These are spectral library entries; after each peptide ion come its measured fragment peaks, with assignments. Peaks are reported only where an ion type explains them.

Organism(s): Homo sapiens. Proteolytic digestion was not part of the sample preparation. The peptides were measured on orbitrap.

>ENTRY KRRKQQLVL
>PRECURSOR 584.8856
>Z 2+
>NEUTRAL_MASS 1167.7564
#m/z	rel. int.	Ion
680.43	2.5	b5-NH3+
697.46	3.1	b5+
797.52	1.5	a6+
808.49	7.5	b6-NH3+
825.52	4.6	b6+
884.57	1.7	y7+
910.61	17.3	a7+
921.58	14.1	b7-NH3+
938.60	6.5	b7+
1009.67	14.2	a8+
1020.64	9.8	b8-NH3+
1037.67	9.7	b8+
1168.76	100.0	p+
Probability correct: 99%